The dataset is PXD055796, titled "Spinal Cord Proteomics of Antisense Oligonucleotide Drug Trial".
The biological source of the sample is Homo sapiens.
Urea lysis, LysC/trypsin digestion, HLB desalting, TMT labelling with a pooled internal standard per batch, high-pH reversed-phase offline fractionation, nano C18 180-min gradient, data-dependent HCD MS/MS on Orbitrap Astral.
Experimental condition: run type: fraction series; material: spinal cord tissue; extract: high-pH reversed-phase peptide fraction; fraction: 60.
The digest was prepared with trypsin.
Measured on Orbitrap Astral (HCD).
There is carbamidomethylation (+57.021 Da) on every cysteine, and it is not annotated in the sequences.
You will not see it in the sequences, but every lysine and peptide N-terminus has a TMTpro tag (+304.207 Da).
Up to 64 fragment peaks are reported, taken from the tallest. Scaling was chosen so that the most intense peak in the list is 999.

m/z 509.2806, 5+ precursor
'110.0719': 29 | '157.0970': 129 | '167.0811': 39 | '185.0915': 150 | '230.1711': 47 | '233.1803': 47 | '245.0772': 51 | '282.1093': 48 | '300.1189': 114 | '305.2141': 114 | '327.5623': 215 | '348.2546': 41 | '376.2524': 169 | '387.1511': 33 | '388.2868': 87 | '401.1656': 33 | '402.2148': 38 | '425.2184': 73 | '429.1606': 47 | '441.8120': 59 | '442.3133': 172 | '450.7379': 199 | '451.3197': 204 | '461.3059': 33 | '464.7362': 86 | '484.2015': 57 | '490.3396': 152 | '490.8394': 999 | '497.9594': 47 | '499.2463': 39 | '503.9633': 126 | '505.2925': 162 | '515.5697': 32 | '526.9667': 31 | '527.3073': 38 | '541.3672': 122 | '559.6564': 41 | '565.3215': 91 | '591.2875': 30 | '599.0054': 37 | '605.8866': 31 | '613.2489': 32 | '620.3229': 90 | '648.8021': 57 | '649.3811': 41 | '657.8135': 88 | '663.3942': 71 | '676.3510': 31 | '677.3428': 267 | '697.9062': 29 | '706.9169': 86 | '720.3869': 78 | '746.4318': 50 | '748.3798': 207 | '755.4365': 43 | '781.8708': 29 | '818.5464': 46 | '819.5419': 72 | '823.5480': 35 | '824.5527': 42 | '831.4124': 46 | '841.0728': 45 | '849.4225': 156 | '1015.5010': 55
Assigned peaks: internal PS-CO (157.0970); internal PS-H2O (167.0811); internal PS (185.0915); internal ED (245.0772); internal PSN(deam)-H2O (282.1093); internal PSN(deam) (300.1189); whole tag (305.2141); y3+++ (327.5623); a1 (348.2546); b1 (376.2524); internal SPSN(deam) (387.1511); internal PSN(deam)E (429.1606); y2++ (442.3133); y1 (451.3197); internal PSPSN(deam) (484.2015); y3++ (490.8394); y8+++ (503.9633); b2 (505.2925); y4++ (541.3672); y10+++ (565.3215); y11+++ (599.0054); y5++ (605.8866); internal PSPSN(deam)E (613.2489); b3 (620.3229); y6++ (663.3942); b4 (677.3428); y7-H2O++ (697.9062); y7++ (706.9169); a5 (720.3869); y8-H2O++ (746.4318); b5 (748.3798); y8++ (755.4365); b6-H2O (831.4124); b6 (849.4225); b8-H2O (1015.5010)
Match: AEDGATPSPSN(deam)ETPKK (0.98)
Mods: deamidation on N11; Chemical formula: C91[13C]21H183N21[15N]6O38; From protein: Myristoylated alanine-rich C-kinase substrate (MARCKS, P29966); Neutral mass: 2541.367 Da; Residues whose order the peaks leave open: P7-S8